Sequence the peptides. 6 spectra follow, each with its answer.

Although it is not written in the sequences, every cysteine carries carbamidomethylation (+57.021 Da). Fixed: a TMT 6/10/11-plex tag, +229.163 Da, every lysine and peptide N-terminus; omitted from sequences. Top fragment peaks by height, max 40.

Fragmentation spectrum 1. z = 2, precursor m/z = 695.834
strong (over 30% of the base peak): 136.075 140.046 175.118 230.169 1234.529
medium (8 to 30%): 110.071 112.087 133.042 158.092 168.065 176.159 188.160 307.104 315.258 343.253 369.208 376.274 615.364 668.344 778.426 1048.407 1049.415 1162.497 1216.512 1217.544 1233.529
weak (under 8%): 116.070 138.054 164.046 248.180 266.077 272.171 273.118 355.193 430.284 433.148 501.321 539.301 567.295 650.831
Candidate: LSANYYCDR
Certainty: confident
Chemical formula: C57[13C]4H92N15[15N]O19S
Theoretical neutral mass: 1389.6550 Da
Intensity explained: 51%
Peak annotations: [(230.17, "intact tag"), (175.12, "y1+"), (136.08, "imm. Y"), (615.36, "b4+"), (343.25, "b1+"), (315.26, "a1+"), (778.43, "b5+"), (133.04, "imm. C(cam)"), (158.09, "y1-NH3+"), (112.09, "imm. R-NH3"), (1048.41, "y8+"), (433.15, "y3-NH3+"), (430.28, "b2+"), (273.12, "y2-NH3+"), (501.32, "b3+")]

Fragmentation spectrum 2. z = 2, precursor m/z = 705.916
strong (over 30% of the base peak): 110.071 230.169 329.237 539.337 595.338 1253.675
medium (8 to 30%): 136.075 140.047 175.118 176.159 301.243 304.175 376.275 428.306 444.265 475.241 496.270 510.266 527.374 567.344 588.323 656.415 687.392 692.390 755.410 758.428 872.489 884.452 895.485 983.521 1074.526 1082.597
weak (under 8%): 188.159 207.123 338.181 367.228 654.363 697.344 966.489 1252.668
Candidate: VVVETDYK
Certainty: confident
Chemical formula: C59[13C]8H109N11[15N]2O19
Theoretical neutral mass: 1409.8172 Da
Intensity explained: 50%
Peak annotations: [(230.17, "intact tag"), (539.34, "y2+"), (329.24, "b1+"), (428.31, "b2+"), (301.24, "a1+"), (376.28, "y1+"), (872.49, "b6+"), (1082.60, "y7+"), (983.52, "y6+"), (136.08, "imm. Y"), (884.45, "y5+"), (656.42, "b4+"), (527.37, "b3+"), (755.41, "y4+"), (654.36, "y3+"), (966.49, "y6-NH3+")]

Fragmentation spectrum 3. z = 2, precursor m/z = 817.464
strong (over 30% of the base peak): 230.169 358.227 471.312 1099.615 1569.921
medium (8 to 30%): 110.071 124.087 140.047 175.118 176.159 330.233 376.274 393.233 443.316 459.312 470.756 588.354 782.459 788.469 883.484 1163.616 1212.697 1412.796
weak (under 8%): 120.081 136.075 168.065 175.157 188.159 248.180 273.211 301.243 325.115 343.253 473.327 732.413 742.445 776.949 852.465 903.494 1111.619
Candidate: QIPVDSLEM[Oxidation]K
Certainty: confident
Chemical formula: C66[13C]8H126N14[15N]2O22S
Theoretical neutral mass: 1632.9162 Da
Intensity explained: 59%
Peak annotations: [(358.23, "b1+"), (230.17, "intact tag"), (1099.62, "y8-CH4SO+"), (471.31, "b2+"), (443.32, "a2+"), (376.27, "y1+"), (788.47, "y5-CH4SO+"), (782.46, "b5+"), (330.23, "a1+"), (459.31, "y2-CH4SO+"), (1163.62, "y8+"), (588.35, "y3-CH4SO+"), (1212.70, "y9-CH4SO+"), (903.49, "y6-CH4SO+"), (852.47, "y5+"), (1111.62, "b8+")]

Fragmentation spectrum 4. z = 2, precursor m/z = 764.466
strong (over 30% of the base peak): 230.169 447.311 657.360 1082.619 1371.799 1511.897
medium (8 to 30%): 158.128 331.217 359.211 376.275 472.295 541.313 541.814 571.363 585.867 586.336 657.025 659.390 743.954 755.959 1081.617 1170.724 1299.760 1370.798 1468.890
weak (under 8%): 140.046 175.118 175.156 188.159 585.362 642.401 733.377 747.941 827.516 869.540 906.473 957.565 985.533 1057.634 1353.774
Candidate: EIVAARPDAK
Certainty: confident
Chemical formula: C62[13C]8H120N16[15N]2O19
Theoretical neutral mass: 1526.9186 Da
Intensity explained: 32%
Peak annotations: [(230.17, "intact tag"), (447.31, "y2+"), (359.21, "b1+"), (472.30, "b2+"), (1081.62, "b8+"), (659.39, "y4+"), (541.31, "b8++"), (571.36, "b3+"), (331.22, "a1+"), (376.28, "y1+"), (642.40, "b4+"), (585.36, "y9++"), (869.54, "b6+"), (957.57, "y7+")]

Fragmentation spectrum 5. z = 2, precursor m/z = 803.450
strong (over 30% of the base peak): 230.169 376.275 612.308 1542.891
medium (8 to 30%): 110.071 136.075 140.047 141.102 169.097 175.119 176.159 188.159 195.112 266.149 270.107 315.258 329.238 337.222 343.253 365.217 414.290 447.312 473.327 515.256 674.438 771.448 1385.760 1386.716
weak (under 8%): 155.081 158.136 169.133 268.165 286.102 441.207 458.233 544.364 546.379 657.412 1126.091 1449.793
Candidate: LALNESEM[Oxidation]PK
Certainty: fairly confident
Chemical formula: C64[13C]8H122N14[15N]2O22S
Theoretical neutral mass: 1604.8849 Da
Intensity explained: 28%
Peak annotations: [(230.17, "intact tag"), (376.28, "y1+"), (343.25, "b1+"), (473.33, "y2+"), (414.29, "b2+"), (315.26, "a1+"), (771.45, "precursor-CH4SO++")]

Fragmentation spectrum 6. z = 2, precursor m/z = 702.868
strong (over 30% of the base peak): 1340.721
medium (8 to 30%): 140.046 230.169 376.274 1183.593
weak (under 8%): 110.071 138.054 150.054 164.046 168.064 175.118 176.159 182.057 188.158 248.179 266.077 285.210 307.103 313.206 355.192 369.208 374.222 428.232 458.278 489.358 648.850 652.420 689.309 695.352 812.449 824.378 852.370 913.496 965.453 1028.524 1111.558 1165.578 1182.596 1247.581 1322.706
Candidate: M[Oxidation]DTCYIK
Certainty: fairly confident
Chemical formula: C55[13C]8H103N11[15N]2O18S2
Theoretical neutral mass: 1403.7195 Da
Intensity explained: 25%
Peak annotations: [(230.17, "intact tag"), (376.27, "y1+"), (428.23, "b2-CH4SO+"), (913.50, "y5+"), (965.45, "b6-CH4SO+"), (852.37, "b5-CH4SO+"), (812.45, "y4+"), (489.36, "y2+"), (689.31, "b4-CH4SO+"), (1028.52, "y6+"), (652.42, "y3+")]

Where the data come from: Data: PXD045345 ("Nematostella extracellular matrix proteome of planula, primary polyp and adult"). organism=Nematostella vectensis. The protease here was trypsin. The measurements were made on Q Exactive.